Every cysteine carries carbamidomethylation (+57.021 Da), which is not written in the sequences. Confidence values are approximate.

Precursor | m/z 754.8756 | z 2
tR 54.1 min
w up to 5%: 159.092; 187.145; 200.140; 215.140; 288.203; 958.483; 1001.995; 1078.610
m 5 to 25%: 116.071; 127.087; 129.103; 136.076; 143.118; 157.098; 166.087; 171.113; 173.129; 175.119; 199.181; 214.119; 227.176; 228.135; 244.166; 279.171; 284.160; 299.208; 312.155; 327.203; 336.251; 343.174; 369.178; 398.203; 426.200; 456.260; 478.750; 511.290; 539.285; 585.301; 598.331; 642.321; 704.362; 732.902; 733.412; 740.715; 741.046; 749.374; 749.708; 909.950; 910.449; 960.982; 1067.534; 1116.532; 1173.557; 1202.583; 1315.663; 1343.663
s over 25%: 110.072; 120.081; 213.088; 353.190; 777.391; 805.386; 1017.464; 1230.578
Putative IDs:
1. RADIEGYPDVGGLF	near certain
Mods: none
Elemental formula: C68H101N17O22
Theoretical neutral mass: 1507.7307 Da
Mass error: +3.9 ppm
Matched intensity: 67%
Cleavages seen: 10 of 13
Protein: Rubrerythrin (rbr, A0A0S4KSY1)
Protein's organism: Candidatus Nitrospira
Measured neutral mass: 1507.737 Da
Annotation: imm. F 120.08 | VG-CO internal 129.10 | imm. Y 136.08 | GL-CO internal 143.12 | VG internal 157.10 | y1 166.09 | GL internal 171.11 | PD internal 213.09 | VGG internal 214.12 | GGL internal 228.14 | y2 279.17 | PDV internal 312.16 | VGGL internal 327.20 | b3 343.17 | PDVG internal 369.18 | PDVGG internal 426.20 | b4 456.26 | PDVGGL internal 539.29 | b5 585.30 | b6 642.32 | y7 704.36 | a7 777.39 | b7 805.39 | b9 1017.46 | b10 1116.53 | b11 1173.56 | a12 1202.58 | b12 1230.58 | a13 1315.66 | b13 1343.66

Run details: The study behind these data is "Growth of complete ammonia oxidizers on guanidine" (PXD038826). The analysed material came from Candidatus Nitrospira inopinata. The digesting enzyme was trypsin. MS/MS on Q Exactive HF, fragmentation by HCD.